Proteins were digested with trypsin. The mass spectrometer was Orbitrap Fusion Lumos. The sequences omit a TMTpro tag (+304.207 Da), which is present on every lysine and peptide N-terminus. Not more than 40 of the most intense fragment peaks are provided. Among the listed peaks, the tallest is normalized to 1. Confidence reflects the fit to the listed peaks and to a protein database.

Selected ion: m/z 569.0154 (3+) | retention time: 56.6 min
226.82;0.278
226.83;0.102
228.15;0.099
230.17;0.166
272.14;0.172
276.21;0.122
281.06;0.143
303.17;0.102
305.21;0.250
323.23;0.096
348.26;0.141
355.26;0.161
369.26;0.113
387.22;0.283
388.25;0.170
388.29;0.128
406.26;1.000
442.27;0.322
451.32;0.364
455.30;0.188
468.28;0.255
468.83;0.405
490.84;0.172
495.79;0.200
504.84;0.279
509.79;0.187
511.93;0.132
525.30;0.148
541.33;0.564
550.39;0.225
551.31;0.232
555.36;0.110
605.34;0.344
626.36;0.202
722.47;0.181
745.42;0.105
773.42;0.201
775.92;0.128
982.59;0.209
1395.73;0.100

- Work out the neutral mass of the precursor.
  Multiplying (m/z − 1.00728) by 3 gives a neutral mass of 1704.024 Da.

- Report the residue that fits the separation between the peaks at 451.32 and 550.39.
  Taking the difference yields 99.07, in agreement with valine (V), residue mass 99.07.

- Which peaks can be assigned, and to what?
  {"b2++": 303.17, "cleaved tag": 305.21, "b4++": 387.22, "b1+": 442.27, "y1+": 451.32, "y2+": 550.39, "internal-PAPITA": 551.31, "b2+": 605.34, "y4+": 722.47, "b4+": 773.42}

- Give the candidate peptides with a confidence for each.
  1) HYPAPITAVK | confident

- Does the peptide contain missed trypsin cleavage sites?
  No, none.

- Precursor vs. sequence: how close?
  A theoretical m/z of 569.0146 puts the error at +1.4 ppm.

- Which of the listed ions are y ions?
  y1, y2 and y4.